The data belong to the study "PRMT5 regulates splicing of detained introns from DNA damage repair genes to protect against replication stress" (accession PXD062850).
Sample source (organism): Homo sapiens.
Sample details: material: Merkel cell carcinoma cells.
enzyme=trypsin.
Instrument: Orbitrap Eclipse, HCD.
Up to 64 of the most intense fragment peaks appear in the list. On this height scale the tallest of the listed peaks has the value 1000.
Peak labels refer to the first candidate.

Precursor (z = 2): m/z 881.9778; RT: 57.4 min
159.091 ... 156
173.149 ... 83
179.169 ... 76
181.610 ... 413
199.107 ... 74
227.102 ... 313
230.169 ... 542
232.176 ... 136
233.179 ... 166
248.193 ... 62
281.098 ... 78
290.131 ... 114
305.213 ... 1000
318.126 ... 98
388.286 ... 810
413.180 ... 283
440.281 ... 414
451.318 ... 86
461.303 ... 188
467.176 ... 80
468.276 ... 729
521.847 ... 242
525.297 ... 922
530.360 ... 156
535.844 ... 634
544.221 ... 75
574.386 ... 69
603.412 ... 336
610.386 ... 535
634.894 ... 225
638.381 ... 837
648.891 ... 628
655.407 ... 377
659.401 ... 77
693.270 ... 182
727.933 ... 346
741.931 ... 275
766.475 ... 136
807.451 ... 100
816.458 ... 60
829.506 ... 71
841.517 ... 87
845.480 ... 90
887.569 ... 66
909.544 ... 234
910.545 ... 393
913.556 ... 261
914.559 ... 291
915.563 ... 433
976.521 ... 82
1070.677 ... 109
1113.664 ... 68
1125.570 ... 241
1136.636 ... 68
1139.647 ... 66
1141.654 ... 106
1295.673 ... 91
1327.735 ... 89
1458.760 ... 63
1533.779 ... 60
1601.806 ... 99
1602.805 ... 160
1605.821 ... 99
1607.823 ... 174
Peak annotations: 281.098: y2 +MM, 467.176: y3 +W, 693.270: y5 +PE, 1125.570: y6 +K[+304.2071], 1295.673: y8 +GI, 468.276: b1 +[+304.2071]-Y, 525.297: b2 +G, 638.381: b3 +I, 1070.677: b4 +K[+304.2071], 535.844: b4 2+, 648.891: b6 2+ +PE, 741.931: b7 2+ +W, 807.451: b8 2+ +M, 440.281: a1, 610.386: a3, 413.180: int PEW, 544.221: int PEWM, 603.412: int GIK[+304.2071], 659.401: int K[+304.2071]PE, 845.480: int K[+304.2071]PEW, 159.091: imm(W), 305.213: whole tag
Peptide call: [+304.2071]-YGIK[+304.2071]PEWMM (very high, 99%)
Modifications: a TMTpro tag on the N-terminus and a TMTpro tag on K4 | Formula: C70[13C]14H129N13[15N]4O19S2 | Calculated monoisotopic mass: 1761.9443 Da | Mass error: -1.9 ppm | Explained intensity: 50% | Bond coverage: 7 of 8 | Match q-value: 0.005 | Neutral mass: 1761.941 Da | Peptide ends: one end was not made by the enzyme